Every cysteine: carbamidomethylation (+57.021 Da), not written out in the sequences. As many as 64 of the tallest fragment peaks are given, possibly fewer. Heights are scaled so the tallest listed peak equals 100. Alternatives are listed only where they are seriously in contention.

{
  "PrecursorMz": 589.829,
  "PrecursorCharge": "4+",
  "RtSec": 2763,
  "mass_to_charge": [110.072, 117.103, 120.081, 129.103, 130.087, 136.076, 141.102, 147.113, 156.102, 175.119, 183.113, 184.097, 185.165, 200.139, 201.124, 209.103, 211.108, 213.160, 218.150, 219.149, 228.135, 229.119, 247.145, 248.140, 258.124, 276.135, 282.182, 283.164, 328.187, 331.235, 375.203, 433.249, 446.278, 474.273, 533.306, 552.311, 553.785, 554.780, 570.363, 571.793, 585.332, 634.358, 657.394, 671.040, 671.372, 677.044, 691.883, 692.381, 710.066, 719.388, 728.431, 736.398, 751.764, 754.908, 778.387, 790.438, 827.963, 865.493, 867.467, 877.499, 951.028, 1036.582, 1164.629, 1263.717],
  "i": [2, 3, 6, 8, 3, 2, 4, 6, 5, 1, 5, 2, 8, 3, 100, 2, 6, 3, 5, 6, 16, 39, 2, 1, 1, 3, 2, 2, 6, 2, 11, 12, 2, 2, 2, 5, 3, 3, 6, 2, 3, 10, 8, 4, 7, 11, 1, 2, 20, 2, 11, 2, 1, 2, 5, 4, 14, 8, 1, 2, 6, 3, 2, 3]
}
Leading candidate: DIVQFVPFRNFKHASPAALAK
Probability: 0.99
Modifications: none
Chemical formula: C111H170N30O27
Theoretical neutral mass: 2355.2852 Da
Bonds covered: 12 of 20
Source protein: Copine-4 (CPNE4, Q96A23)
Protein's organism: Homo sapiens
Fragment matches:
imm H: 110.072
imm F: 120.081
y1-H2O: 129.103
y1-NH3: 130.087
y1: 147.113
internal IV-CO: 185.165
y2-H2O: 200.139
a2: 201.124
internal HA: 209.103
b2-H2O: 211.108
internal IV: 213.160
y2: 218.150
internal FV-CO: 219.149
internal VQ: 228.135
b2: 229.119
internal FV: 247.145
internal QF-CO: 248.140
internal QF: 276.135
b3: 328.187
y3: 331.235
internal VQF: 375.203
y9(2+): 433.249
internal VQFV: 474.273
y15(3+): 552.311
y6: 570.363
y16(3+): 585.332
y17(3+): 634.358
y7: 657.394
y18(3+): 677.044
y19(3+): 710.066
y8: 728.431
internal PFRNFK: 790.438
y15(2+): 827.963
y9: 865.493
y16(2+): 877.499
y17(2+): 951.028

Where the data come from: The sample was obtained from Homo sapiens. Cleaved with trypsin. Fragmentation mode: HCD.